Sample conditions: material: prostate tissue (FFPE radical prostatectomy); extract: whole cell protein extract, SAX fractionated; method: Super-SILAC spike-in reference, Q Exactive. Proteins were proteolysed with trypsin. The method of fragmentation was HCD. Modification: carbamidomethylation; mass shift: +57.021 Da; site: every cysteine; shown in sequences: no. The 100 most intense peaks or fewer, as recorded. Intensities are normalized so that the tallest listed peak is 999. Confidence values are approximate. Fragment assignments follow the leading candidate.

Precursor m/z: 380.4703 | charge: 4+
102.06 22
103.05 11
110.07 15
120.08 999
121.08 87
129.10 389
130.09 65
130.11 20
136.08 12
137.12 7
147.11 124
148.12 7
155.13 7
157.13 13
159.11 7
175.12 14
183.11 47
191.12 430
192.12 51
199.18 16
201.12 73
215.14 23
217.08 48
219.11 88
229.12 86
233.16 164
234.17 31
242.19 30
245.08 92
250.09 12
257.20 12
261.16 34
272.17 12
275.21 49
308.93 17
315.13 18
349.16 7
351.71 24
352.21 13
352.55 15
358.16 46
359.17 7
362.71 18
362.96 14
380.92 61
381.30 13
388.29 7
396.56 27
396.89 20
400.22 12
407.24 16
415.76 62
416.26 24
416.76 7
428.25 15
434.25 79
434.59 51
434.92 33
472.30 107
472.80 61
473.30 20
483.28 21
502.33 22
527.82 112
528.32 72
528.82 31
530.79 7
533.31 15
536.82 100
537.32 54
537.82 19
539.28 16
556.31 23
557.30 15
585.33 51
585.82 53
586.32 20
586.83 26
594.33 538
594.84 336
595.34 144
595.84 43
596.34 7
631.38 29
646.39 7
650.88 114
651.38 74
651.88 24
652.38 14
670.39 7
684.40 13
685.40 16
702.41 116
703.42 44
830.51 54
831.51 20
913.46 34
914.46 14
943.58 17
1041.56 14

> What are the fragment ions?
147.11 y1 +K | 275.21 y2 +K | 388.29 y3 +I | 502.33 y4 +N | 631.38 y5 +E | 702.41 y6 +A | 351.71 y6 2+ | 830.51 y7 +K | 415.76 y7 2+ | 943.58 y8 +L | 472.30 y8 2+ | 536.82 y9 2+ +E | 594.33 y10 2+ +D | 396.56 y10 3+ | 650.88 y11 2+ +L | 434.25 y11 3+ | 483.28 y12 3+ +F | 362.71 y12 4+ | 219.11 b2 +AF | 129.10 y1-H2O | 130.09 y1-NH3 | 257.20 y2-H2O | 684.40 y6-H2O | 407.24 y7-NH3 2+ | 527.82 y9-H2O 2+ | 585.33 y10-H2O 2+ | 585.82 y10-NH3 2+ | 400.22 b7-H2O 2+ | 191.12 a2 | 201.12 int(LD-CO) | 217.08 int(DE-CO) | 229.12 int(LD) | 233.16 int(FL-CO) | 242.19 int(LK) | 245.08 int(DE) | 261.16 int(FL) | 315.13 int(AEN) | 358.16 int(LDE) | 102.06 immonium E | 120.08 immonium F | 121.08 immonium F 13C | 130.11 y1-H2O 13C | 148.12 y1 13C | 192.12 a2 13C | 234.17 int(FL-CO) 13C | 352.21 y6 2+ 13C | 359.17 int(LDE) 13C | 362.96 y12 4+ 13C | 396.89 y10 3+ 13C | 416.26 y7 2+ 13C | 416.76 y7 2+ 13C2 | 434.59 y11 3+ 13C | 434.92 y11 3+ 13C2 | 472.80 y8 2+ 13C | 473.30 y8 2+ 13C2 | 528.32 y9-H2O 2+ 13C | 528.82 y9-H2O 2+ 13C2 | 537.32 y9 2+ 13C | 537.82 y9 2+ 13C2 | 586.32 y10-NH3 2+ 13C | 586.83 y10-NH3 2+ 13C2 | 594.84 y10 2+ 13C | 595.34 y10 2+ 13C2 | 595.84 y10 2+ 13C3 | 651.38 y11 2+ 13C | 651.88 y11 2+ 13C2 | 652.38 y11 2+ 13C3 | 703.42 y6 13C | 831.51 y7 13C

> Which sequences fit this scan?
AFLDELKAENIKK (almost certain)